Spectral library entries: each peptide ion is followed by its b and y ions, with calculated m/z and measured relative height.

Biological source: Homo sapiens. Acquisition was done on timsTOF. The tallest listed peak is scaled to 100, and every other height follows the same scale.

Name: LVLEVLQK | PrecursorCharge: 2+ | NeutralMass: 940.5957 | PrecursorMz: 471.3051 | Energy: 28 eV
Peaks
729.451 (100) <y6> | 487.324 (58) <y4> | 275.171 (47) <y2> | 616.366 (46) <y5> | 388.255 (42) <y3> | 795.497 (39) <b7> | 455.286 (37) <b4> | 828.519 (37) <y7>
//

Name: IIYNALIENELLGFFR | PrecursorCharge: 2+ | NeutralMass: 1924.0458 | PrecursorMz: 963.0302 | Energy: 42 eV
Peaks
227.175 (100) <b2> | 575.319 (64) <b5> | 526.277 (61) <y4> | 639.361 (48) <y5> | 1237.658 (48) <y10> | 504.282 (42) <b4> | 801.487 (39) <b7> | 1286.699 (30) <b11> |
688.403 (24) <b6> | 1350.742 (23) <y11>
//

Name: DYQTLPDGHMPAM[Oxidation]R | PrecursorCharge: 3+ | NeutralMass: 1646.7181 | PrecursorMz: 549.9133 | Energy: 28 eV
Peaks
628.274 (100) <b11 2+> | 621.285 (86) <y5> | 490.244 (72) <y4> | 621.292 (60) <y11 2+> | 718.341 (44) <b6> | 621.288 (40) <b5> | 1027.445 (39) <y9> | 1027.448 (37) <b9> |
1158.488 (22) <b10>
//

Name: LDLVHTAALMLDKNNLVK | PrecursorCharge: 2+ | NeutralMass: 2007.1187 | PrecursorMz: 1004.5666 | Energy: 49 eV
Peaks
715.446 (100) <y6> | 587.351 (61) <y5> | 750.414 (44) <b7> | 821.452 (39) <b8> | 578.330 (34) <b5> | 473.308 (25) <y4> | 934.536 (25) <b9> | 1258.719 (24) <y11>
//